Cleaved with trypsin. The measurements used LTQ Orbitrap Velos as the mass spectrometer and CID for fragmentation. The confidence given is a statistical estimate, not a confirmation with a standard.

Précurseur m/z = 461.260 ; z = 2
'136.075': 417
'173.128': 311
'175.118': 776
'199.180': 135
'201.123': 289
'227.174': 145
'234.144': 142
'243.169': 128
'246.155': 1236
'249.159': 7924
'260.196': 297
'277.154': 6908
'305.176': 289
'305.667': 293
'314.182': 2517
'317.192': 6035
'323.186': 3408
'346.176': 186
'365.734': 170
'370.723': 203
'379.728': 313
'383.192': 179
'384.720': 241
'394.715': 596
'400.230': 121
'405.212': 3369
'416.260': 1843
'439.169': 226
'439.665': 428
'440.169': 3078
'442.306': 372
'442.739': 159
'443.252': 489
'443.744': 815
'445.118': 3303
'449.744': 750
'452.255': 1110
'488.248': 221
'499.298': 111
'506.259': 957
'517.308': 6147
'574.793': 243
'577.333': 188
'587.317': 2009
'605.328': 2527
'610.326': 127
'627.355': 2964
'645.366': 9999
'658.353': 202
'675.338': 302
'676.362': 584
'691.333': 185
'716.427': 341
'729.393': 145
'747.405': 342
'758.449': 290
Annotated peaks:
m/z 175.12: y1+ +R
m/z 246.16: y2+ +A
m/z 317.19: y3+ +A
m/z 416.26: y4+ +V
m/z 517.31: y5+ +T
m/z 645.37: y6+ +Q
m/z 323.19: y6++
m/z 758.45: y7+ +L
m/z 379.73: y7++
m/z 277.15: b2+ +YL
m/z 405.21: b3+ +Q
m/z 506.26: b4+ +T
m/z 605.33: b5+ +V
m/z 676.36: b6+ +A
m/z 747.41: b7+ +A
m/z 499.30: y5-H2O+
m/z 627.36: y6-H2O+
m/z 314.18: y6-H2O++
m/z 370.72: y7-H2O++
m/z 488.25: b4-H2O+
m/z 587.32: b5-H2O+
m/z 658.35: b6-H2O+
m/z 729.39: b7-H2O+
m/z 249.16: a2+
m/z 577.33: a5+
m/z 452.26: p-H2O++
m/z 173.13: internal TV-CO
m/z 201.12: internal TV
m/z 136.08: immonium Y
Best hit: YLQTVAAR
ID confidence: 99%
Runners-up: nothing close
Modifications: none
Matched intensity: 82%
Bonds covered: 7 of 7
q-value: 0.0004
Neutral mass: 920.505 Da
Order not shown by the fragments: none